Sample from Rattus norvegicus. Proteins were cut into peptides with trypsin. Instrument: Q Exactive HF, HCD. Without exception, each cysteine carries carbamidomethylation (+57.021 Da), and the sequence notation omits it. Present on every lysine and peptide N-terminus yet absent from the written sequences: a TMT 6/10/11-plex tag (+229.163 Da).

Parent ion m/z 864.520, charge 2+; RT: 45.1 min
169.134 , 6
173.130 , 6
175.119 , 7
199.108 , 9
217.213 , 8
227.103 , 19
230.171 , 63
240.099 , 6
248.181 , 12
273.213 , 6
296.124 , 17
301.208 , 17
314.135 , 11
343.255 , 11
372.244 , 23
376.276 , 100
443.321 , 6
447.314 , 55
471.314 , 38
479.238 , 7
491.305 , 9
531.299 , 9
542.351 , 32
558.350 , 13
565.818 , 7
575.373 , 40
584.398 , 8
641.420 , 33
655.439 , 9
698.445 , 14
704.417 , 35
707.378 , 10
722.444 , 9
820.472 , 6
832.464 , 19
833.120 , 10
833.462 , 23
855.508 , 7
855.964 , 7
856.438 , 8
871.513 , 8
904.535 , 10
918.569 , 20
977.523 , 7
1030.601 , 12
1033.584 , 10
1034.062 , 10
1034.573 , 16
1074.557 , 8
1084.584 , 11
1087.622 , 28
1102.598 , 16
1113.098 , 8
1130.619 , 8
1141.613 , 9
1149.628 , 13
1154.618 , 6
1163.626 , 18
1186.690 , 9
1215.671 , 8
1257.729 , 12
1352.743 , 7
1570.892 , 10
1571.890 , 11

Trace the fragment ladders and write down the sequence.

Converting the precursor at m/z 864.520 (2+) to neutral mass gives 1727.025 Da.

y ladder from the C-terminus, baseline water + proton = 19.018:
y1 376.276: +357.258 = K(+229.16)
y2 491.305: +115.029 = D
y4 707.378: +216.073 = a gap (could be D + T, or E + S, in either order)
y 1030.601: +323.223 = an unresolved gap
y 1087.622: +57.021 = G
y 1186.690: +99.068 = V
y 1257.729: +71.039 = A
The last y ion falls 470.30 short of MH+, which corresponds to a gap (could be L/I + Q, after taking off the terminal +229.16, in either order)

The b series is read from the N-terminus and starts from a proton (1.007):
b1 301.208: +300.201 = A with the terminal +229.16
b2 372.244: +71.036 = A
b3 471.314: +99.070 = V
b4 542.351: +71.037 = A
b5 641.420: +99.069 = V
b6 698.445: +57.025 = G

The steps fix AAVAVG{323.223}{216.073}DK, where a mass stands for residues that they leave open.

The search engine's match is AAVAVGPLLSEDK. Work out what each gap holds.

323.223 = PLL (calculated 323.221)
216.073 = SE (calculated 216.075)
Peptide mass: 1727.023 Da (calculated).

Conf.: 0.99
Labelled peaks:
- 230.17: whole tag
- 273.21: a1+
- 301.21: b1+
- 372.24: b2+
- 376.28: y1+
- 443.32: a3+
- 471.31: b3+
- 491.31: y2+
- 542.35: b4+
- 641.42: b5+
- 698.45: b6+
- 707.38: y4+
- 855.51: p-H2O++
- 1030.60: y7+
- 1087.62: y8+
- 1186.69: y9+
- 1257.73: y10+